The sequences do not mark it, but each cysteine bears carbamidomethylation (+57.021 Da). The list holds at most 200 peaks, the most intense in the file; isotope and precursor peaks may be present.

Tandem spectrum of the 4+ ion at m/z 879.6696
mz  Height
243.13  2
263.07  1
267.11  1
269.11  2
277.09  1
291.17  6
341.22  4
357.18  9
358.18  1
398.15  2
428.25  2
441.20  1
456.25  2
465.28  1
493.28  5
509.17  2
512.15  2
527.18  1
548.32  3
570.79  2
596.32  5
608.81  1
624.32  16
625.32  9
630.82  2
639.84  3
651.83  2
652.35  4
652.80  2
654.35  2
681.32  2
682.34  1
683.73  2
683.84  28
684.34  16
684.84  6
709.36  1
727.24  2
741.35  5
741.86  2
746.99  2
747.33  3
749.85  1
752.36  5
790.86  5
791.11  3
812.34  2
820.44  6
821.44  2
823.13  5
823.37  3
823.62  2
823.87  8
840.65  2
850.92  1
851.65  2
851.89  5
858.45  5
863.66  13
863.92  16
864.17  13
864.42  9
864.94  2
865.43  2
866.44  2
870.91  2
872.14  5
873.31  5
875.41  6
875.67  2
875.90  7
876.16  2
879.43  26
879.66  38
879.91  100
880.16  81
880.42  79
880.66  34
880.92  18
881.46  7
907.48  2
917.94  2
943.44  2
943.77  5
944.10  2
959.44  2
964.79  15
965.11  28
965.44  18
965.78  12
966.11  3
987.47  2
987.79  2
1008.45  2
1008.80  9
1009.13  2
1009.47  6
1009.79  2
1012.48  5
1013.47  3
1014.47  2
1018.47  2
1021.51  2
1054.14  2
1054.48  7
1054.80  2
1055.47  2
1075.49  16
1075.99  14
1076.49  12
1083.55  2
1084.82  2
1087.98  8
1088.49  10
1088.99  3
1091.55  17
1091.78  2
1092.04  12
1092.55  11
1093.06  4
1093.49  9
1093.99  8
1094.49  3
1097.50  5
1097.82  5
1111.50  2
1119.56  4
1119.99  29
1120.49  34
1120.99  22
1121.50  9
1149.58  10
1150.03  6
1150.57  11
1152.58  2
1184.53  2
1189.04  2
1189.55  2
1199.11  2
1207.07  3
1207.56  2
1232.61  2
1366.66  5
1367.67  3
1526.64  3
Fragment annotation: 291.17 (y3 +SGK); 681.32 (y6 +NFE); 752.36 (y7 +A); 1012.48 (y9 +M[+15.9949]L); 570.79 (y10++ +K); 1366.66 (y12 +PE); 683.84 (y12++); 741.35 (y13++ +D); 1119.99 (y20++); 746.99 (y20+++); 964.79 (y26+++); 1008.45 (y27+++ +M); 1054.14 (y28+++ +H); 790.86 (y28++++); 823.13 (y29++++ +E); 493.28 (b4); 624.32 (b5 +M); 820.44 (b7 +PV); 907.48 (b8 +S); 1021.51 (b9 +N); 1149.58 (b10 +Q); 917.94 (b16++); 1075.49 (b19++ +AED); 651.83 (y12-CH4SO++); 709.36 (y13-CH4SO++); 630.82 (b11-NH3++); 1009.47 (b18-NH3++); 465.28 (a4); 596.32 (a5); 863.66 (p-CH4SO++++); 875.41 (p-NH3++++); 879.66 (p++++); 398.15 (internal EHM); 625.32 (b5 13C); 684.34 (y12++ 13C); 684.84 (y12++ 13C2); 747.33 (y20+++ 13C); 791.11 (y28++++ 13C); 821.44 (b7 13C); 823.37 (y29++++ 13C); 823.62 (y29++++ 13C2); 823.87 (y29++++ 13C3); 863.92 (p-CH4SO++++ 13C); 864.17 (p-CH4SO++++ 13C2); 864.42 (p-CH4SO++++ 13C3); 875.67 (p-NH3++++ 13C); 879.91 (p++++ 13C); 880.16 (p++++ 13C2); 880.42 (p++++ 13C3); 1075.99 (b19++ 13C); 1076.49 (b19++ 13C2); 1120.49 (y20++ 13C); 1120.99 (y20++ 13C2); 1367.67 (y12 13C)
Proposed peptide: ILEHMPVSNQKPDTDEAEDPEKM[+15.9949]LANFESGK - very strong, 99%
Modified residues: oxidation on M23 | Chemical formula: C149H235N39O55S2 | Error: +7.4 ppm | Matched intensity: 61% | Source protein: Probable ATP-dependent RNA helicase DDX23 (DDX23, Q9BUQ8) | Organism: Homo sapiens | Measured neutral mass: 3514.649 Da

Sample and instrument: The sample was sourced from Homo sapiens. Recorded for this sample: strain: HEK293T; material: cells. The digesting enzyme was trypsin. MS/MS fragmentation: HCD.